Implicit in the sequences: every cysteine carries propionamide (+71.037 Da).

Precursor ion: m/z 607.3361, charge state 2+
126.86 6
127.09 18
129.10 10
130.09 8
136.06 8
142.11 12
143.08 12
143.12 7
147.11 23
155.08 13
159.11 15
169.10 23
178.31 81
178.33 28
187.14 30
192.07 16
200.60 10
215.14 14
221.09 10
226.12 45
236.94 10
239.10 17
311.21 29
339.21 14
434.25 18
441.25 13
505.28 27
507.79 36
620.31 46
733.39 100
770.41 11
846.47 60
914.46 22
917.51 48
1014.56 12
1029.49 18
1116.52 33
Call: AAGPALLDACLK
Estimated probability: 99%
Close rivals: none in contention
Modified residues: only the fixed ones; Elemental formula: C53H92N14O16S; Theoretical neutral mass: 1212.6536 Da; Cleavages seen: 9 of 11
Assigned peaks:
126.86 6 ?
127.09 18 internal GP-28
129.10 10 y1-18
130.09 8 y1-17
136.06 8 ?
142.11 12 ?
143.08 12 b2
143.12 7 ?
147.11 23 y1
155.08 13 internal GP
159.11 15 ?
169.10 23 internal PA
178.31 81 ?
178.33 28 ?
187.14 30 ?
192.07 16 ?
200.60 10 ?
215.14 14 ?
221.09 10 ?
226.12 45 internal AGP
236.94 10 ?
239.10 17 ?
311.21 29 ?
339.21 14 internal GPAL
434.25 18 y3
441.25 13 ?
505.28 27 y4
507.79 36 y9^2
620.31 46 y5
733.39 100 y6
770.41 11 ?
846.47 60 y7
914.46 22 ?
917.51 48 y8
1014.56 12 y9
1029.49 18 ?
1116.52 33 ?

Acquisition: Protein digestion was performed with trypsin. What were the spectra measured on? Orbitrap Fusion Lumos.